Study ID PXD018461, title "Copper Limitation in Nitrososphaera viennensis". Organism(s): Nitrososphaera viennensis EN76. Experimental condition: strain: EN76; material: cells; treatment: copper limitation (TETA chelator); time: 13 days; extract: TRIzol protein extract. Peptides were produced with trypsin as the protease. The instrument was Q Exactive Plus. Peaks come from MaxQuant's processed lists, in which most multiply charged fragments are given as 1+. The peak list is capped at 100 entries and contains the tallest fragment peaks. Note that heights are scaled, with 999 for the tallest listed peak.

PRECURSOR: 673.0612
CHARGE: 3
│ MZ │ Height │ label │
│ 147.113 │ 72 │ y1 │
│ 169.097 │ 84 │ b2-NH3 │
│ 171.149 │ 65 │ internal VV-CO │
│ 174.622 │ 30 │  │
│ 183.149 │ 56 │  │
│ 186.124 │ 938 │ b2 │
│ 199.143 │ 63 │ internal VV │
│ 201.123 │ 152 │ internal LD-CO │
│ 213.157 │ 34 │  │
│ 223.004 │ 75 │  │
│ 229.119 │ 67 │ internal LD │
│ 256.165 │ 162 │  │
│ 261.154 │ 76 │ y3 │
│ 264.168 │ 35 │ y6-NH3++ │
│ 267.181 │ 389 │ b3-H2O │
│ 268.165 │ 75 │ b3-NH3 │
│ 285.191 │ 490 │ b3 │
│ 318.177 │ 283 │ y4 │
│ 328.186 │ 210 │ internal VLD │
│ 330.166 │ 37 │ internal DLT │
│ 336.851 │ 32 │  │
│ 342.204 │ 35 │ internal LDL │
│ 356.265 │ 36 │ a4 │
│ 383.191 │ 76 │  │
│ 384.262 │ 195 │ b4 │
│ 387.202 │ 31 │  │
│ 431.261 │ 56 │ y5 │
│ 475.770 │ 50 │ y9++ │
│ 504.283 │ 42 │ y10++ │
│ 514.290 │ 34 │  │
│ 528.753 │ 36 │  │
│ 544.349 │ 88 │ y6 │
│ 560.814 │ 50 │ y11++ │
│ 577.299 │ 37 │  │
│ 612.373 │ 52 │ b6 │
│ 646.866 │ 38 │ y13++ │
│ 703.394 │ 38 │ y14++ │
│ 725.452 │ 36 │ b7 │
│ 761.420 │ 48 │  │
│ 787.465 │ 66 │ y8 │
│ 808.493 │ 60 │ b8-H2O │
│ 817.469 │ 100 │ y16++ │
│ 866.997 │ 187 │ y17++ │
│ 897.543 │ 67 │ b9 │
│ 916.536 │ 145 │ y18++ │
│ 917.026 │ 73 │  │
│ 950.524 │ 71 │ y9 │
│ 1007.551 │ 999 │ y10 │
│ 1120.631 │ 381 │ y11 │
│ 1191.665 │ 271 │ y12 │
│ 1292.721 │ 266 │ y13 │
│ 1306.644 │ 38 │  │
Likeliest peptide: GKVVLDLTALGYDKLLGGGK
Reliability: almost certain
Monoisotopic mass: 2016.1619 Da; Precursor mass error: -0.1 ppm; Intensity explained: 89%; Cleavages seen: 15 of 19; Protein: Large ribosomal subunit protein uL15 (rpl15p, A0A060HG71); Protein positions: 91-110; Taxon: Nitrososphaera viennensis